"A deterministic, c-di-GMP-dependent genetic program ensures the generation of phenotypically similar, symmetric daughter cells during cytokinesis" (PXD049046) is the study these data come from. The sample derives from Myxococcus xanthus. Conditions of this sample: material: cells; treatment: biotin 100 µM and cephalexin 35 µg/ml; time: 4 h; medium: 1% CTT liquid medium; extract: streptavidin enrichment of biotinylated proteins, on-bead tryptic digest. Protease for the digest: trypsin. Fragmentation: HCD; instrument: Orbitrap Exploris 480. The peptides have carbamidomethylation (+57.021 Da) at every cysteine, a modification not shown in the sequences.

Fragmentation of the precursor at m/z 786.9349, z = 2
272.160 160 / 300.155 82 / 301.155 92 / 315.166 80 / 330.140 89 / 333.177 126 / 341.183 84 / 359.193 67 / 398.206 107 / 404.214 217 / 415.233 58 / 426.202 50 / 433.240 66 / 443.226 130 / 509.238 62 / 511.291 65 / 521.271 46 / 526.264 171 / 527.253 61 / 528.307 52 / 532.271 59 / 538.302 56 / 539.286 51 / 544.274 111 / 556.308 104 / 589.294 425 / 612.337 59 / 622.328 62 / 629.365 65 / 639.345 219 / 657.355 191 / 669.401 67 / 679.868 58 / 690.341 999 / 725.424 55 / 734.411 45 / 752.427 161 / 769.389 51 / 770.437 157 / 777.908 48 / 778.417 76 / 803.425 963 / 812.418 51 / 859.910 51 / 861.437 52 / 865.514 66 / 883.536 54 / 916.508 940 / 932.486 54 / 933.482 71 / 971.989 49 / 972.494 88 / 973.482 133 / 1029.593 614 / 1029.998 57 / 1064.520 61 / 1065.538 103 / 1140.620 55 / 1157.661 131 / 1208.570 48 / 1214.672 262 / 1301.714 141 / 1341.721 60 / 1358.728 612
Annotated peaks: y3 333.177, y4 404.214, y5 532.271, y6 589.294, y7 690.341, y8 803.425, y9 916.508, y10 1029.593, y11 1157.661, y12 1214.672, y13 1301.714, y14 1358.728, y14^2 679.868, b3 272.160, b4 359.193, b6 544.274, b7 657.355, b8 770.437, y3-H2O 315.166, y11-NH3 1140.620, b4-H2O 341.183, b5-H2O 398.206, b6-H2O 526.264, b7-H2O 639.345, b8-H2O 752.427, b9-H2O 865.514, a7 629.365, prec-NH3^2 778.417, int GSGQ 330.140
Candidate peptides:
* TLGSGQLLITGQAEGK | 0.99
Calculated monoisotopic mass: 1571.8519 Da
Error: +2.1 ppm
Bond coverage: 12 of 15
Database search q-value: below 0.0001
Order taken from the database: T1-L2, E14-K16